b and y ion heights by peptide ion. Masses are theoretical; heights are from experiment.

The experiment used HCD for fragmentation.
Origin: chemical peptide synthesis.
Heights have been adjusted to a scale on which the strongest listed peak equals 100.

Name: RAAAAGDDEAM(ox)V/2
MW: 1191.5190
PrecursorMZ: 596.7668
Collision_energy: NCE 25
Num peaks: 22
118.086 3 y1
228.146 1 b2
265.122 50 y2
299.183 3 b3
336.159 12 y3
364.670 2 b8++
370.220 7 b4
429.191 31 b9++
441.257 10 b5
464.710 75 b10++
465.201 2 y4
498.278 3 b6
538.227 67 b11++
580.228 1 y5
613.305 8 b7
728.332 12 b8
752.277 2 y7
823.314 2 y8
857.375 39 b9
894.351 1 y9
928.412 100 b10
1075.447 16 b11

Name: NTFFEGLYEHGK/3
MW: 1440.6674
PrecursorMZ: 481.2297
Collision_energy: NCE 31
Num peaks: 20
147.113 5 y1
171.100 1 y3++
204.134 24 y2
216.098 25 b2
317.153 32 y5++
341.193 65 y3
363.166 5 b3
373.695 9 y6++
402.206 18 y7++
466.727 12 y8++
470.236 36 y4
510.235 2 b4
540.261 37 y9++
613.796 9 y10++
633.299 100 y5
696.299 1 b6
746.383 17 y6
803.405 89 y7
932.447 54 y8
1079.516 18 y9

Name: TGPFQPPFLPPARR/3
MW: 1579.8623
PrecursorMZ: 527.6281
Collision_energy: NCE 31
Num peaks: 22
159.076 3 b2
175.119 7 y1
250.159 1 y4++
256.129 2 b3
298.685 7 y5++
355.227 1 y6++
403.198 2 b4
428.761 1 y7++
477.288 14 y8++
499.310 3 y4
525.814 100 y9++
531.256 2 b5
589.843 16 y10++
596.363 11 y5
628.309 1 b6
663.378 24 y11++
709.447 1 y6
711.904 15 y12++
740.415 6 y13++
856.515 1 y7
953.568 1 y8
1050.621 1 y9

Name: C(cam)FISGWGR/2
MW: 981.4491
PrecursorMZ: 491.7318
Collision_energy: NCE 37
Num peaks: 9
175.119 17 y1
232.140 7 y2
308.106 31 b2
418.220 5 y3
421.190 7 b3
475.241 27 y4
562.273 100 y5
675.357 97 y6
822.426 18 y7

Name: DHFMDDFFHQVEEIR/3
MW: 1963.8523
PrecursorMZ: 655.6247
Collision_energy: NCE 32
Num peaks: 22
175.119 22 y1
253.093 100 b2
288.203 23 y2
400.162 29 b3
417.246 4 y3
455.741 31 y7++
529.275 5 y8++
546.288 20 y4
596.729 10 b9++
602.809 13 y9++
645.357 41 y5
646.229 4 b5
660.323 12 y10++
717.836 16 y11++
761.256 15 b6
773.415 48 y6
783.356 33 y12++
856.891 38 y13++
908.324 9 b7
910.474 32 y7
1055.393 10 b8
1057.542 4 y8

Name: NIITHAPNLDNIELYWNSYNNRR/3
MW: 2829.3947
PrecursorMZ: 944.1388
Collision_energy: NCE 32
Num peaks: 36
175.119 7 y1
228.134 33 b2
290.166 1 b5++
341.218 9 b3
442.266 6 b4
462.226 1 y7++
545.288 1 b10++
555.265 1 y8++
559.306 1 y4
579.325 8 b5
636.797 1 y9++
650.362 13 b6
693.339 4 y10++
757.860 1 y11++
809.401 1 y6
814.402 1 y12++
861.446 1 b15++
871.424 28 y13++
923.444 1 y7
928.937 3 y14++
974.542 1 b9
985.479 3 y15++
1042.501 4 y16++
1089.569 1 b10
1091.027 100 y17++
1109.524 2 y8
1126.546 47 y18++
1195.075 22 y19++
1203.612 1 b11
1245.599 23 y20++
1272.587 1 y9
1302.141 9 y21++
1385.671 2 y10
1445.738 1 b13
1514.714 1 y11
1741.840 1 y13

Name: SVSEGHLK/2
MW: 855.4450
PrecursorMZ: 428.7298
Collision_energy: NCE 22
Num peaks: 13
147.113 2 y1
187.108 26 b2
260.197 1 y2
274.140 2 b3
335.680 9 y6++
385.214 4 y7++
397.256 1 y3
454.277 5 y4
583.320 5 y5
597.263 1 b6
670.352 100 y6
710.347 1 b7
769.420 1 y7

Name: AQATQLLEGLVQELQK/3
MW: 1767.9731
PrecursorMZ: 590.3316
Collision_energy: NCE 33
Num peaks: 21
147.113 55 y1
200.103 47 b2
271.140 13 b3
275.171 25 y2
323.182 4 y5++
372.188 13 b4
372.716 12 y6++
388.255 23 y3
457.769 8 y8++
500.246 26 b5
517.298 35 y4
613.330 67 b6
645.357 71 y5
726.414 17 b7
744.425 89 y6
857.509 13 y7
912.479 20 b9
914.531 100 y8
1025.563 19 b10
1043.573 44 y9
1156.657 10 y10

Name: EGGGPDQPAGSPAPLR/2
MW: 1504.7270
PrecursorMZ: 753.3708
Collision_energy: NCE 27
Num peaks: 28
175.119 3 y1
187.071 1 b2
244.093 1 b3
288.203 1 y2
301.114 2 b4
385.256 12 y3
398.167 4 b5
433.248 2 y9++
456.293 2 y4
497.277 1 y10++
513.194 4 b6
553.346 21 y5
603.317 13 y12++
631.828 6 y13++
640.378 6 y6
641.253 12 b7
660.339 5 y14++
688.849 2 y15++
697.399 16 y7
738.305 1 b8
768.436 5 y8
809.342 3 b9
865.489 100 y9
953.396 3 b11
993.548 10 y10
1108.575 2 y11
1121.486 2 b13
1205.627 3 y12